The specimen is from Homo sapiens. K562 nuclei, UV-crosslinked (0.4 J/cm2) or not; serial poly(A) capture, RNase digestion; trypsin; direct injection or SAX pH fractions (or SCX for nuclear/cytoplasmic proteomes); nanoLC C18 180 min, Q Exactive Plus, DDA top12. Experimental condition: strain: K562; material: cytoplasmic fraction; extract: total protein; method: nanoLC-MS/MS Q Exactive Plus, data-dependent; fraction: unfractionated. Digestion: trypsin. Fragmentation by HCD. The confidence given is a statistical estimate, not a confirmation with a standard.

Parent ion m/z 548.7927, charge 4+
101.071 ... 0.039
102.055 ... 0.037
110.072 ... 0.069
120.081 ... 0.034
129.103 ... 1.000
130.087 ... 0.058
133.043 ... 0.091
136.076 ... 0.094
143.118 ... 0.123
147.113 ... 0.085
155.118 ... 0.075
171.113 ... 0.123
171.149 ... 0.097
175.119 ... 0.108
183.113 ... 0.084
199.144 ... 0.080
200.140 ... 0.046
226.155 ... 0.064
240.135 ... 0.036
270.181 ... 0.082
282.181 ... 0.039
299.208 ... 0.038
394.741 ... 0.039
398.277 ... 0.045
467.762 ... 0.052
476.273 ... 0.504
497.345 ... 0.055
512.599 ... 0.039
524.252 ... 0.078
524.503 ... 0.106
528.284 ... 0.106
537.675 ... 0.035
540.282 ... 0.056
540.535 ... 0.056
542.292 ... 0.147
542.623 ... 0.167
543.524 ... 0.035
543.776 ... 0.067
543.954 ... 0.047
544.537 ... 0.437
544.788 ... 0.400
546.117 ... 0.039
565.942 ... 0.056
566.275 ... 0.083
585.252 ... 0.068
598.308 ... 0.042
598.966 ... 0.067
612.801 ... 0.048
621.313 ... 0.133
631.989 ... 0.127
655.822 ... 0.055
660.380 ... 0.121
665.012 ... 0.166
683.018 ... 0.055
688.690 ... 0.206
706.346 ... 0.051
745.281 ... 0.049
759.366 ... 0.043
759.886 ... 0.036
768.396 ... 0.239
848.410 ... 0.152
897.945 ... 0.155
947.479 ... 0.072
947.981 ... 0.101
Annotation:
147.113 y1
660.380 y5
394.741 y6^2+
476.273 y7^2+
598.308 y9^2+
655.822 y10^2+
768.396 y12^2+
512.599 y12^3+
848.410 y13^2+
565.942 y13^3+
897.945 y14^2+
598.966 y14^3+
947.479 y15^2+
631.989 y15^3+
665.012 y16^3+
688.690 y17^3+
200.140 b2
299.208 b3
398.277 b4
497.345 b5
621.313 b11^2+
129.103 y1-H2O
130.087 y1-NH3
467.762 y7-NH3^2+
759.886 y12-NH3^2+
183.113 b2-NH3
282.181 b3-NH3
612.801 b11-NH3^2+
544.537 p-NH3^4+
143.118 int. AV-CO
171.113 int. AV
171.149 int. VV-CO
199.144 int. VV
226.155 int. PK
270.181 int. AVV
585.252 int. PKDED
101.071 imm Q
102.055 imm E
133.043 imm C(cam)
136.076 imm Y
544.788 p-NH3^4+ isotope
566.275 y13^3+ isotope
947.981 y15^2+ isotope
Matches:
  KAVVVC[Carbamidomethyl]PKDEDYKQRTQK (prob. 99%)
Chemical formula: C94H158N28O30S; Monoisotopic mass: 2191.1419 Da; Error: -0.1 ppm; Intensity explained: 80%; Source protein: Heterogeneous nuclear ribonucleoprotein U (HNRNPU, Q00839); Species: Homo sapiens; Precursor neutral mass: 2191.142 Da; Order not shown by the fragments: P7-K8, E10-D11, Q14-Q17